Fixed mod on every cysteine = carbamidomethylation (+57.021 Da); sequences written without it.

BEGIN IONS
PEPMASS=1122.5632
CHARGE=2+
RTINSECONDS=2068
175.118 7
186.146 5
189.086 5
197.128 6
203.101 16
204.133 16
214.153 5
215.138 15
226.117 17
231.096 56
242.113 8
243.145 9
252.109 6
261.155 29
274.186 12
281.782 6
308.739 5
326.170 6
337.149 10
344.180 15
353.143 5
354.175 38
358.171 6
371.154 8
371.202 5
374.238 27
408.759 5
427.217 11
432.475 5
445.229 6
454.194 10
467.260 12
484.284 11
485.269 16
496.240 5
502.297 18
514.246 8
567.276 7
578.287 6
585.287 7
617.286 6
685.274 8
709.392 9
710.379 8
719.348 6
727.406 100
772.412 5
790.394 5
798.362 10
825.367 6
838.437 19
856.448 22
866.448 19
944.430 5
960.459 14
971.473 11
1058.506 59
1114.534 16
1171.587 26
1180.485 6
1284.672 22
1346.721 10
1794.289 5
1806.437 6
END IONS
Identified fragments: internal TS at 189.086, internal IT-H2O at 197.128, a2 at 203.101, y2 at 204.133, internal IT at 215.138, internal PQ at 226.117, b2 at 231.096, y3-H2O at 243.145, y3 at 261.155, b3-H2O at 326.170, b3 at 344.180, internal PQQ at 354.175, internal SGNV at 358.171, y4 at 374.238, b4-H2O at 427.217, b4 at 445.229, internal PQQL at 467.260, y5-NH3 at 485.269, y5 at 502.297, b5-H2O at 514.246, b6-H2O at 585.287, y7-NH3 at 710.379, y7 at 727.406, y8-H2O at 838.437, y8 at 856.448, b10 at 960.459, y9 at 971.473, y10 at 1058.506, y11 at 1171.587, y12 at 1284.672
Putative peptide: TEITSASGNVLISDEPQQLGGK (0.99)
Modified residues: none | Molecular formula: C94H158N26O37 | Explained intensity: 71% | Bonds covered: 13 of 21 | Species: Flavobacterium johnsoniae | Residues the ladder does not order: T1-E2, S5-V10, P16-Q17, G21-K22

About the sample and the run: The biological material was derived from Flavobacterium johnsoniae UW101. Recorded for this sample: strain: UW101; material: soluble fraction; extract: SDS-PAGE gel bands, trypsin digest. The protease used was trypsin. The data come from Orbitrap Fusion Lumos.